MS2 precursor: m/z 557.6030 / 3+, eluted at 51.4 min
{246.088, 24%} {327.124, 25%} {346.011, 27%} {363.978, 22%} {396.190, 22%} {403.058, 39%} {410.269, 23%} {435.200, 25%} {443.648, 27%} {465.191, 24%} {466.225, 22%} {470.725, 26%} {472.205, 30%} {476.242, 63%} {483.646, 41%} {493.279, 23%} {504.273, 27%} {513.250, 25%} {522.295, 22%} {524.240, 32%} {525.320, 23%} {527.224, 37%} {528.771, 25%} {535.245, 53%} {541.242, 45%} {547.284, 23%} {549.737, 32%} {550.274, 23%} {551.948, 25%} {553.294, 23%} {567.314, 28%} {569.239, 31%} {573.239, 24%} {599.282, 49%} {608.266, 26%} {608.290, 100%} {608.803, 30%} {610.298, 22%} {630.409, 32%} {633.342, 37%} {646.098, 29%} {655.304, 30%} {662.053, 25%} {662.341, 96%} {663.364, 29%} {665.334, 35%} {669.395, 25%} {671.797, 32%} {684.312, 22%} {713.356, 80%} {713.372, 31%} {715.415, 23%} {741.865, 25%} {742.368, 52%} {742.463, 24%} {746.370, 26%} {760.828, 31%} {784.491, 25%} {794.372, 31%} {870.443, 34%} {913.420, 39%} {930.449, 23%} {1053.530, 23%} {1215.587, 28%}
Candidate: [Carbamidomethyl]-MGPLGLDHMASSIER 85%
Mods: carbamidomethylation on the N-terminus; Calculated monoisotopic mass: 1669.7916 Da; Precursor error: -2.7 ppm; Backbone bonds with an ion: 8 of 14; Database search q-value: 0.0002; Taxon: Homo sapiens; Precursor neutral mass: 1669.787 Da
What each peak is:
b2	246.088
y4	504.273
b5	513.250
y11-H2O++	599.282
y11++	608.290
y6	662.341
b13++	684.312
y13++	713.356
y14++	741.865
y8-NH3	913.420
y8	930.449

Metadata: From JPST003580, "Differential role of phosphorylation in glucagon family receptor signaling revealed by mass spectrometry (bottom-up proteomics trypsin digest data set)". The sample was taken from Homo sapiens. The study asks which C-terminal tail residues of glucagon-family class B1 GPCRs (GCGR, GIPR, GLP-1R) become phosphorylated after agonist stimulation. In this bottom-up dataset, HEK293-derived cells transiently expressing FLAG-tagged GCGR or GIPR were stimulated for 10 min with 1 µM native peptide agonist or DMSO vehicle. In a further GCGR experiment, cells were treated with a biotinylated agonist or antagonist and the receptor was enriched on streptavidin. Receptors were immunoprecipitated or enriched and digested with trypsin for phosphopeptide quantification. Recorded for this sample: strain: FreeStyle 293-F; material: cells; treatment: biotinylated GCGR agonist; dose: 1 µM; time: 10 min. Digestion of the proteins employed trypsin.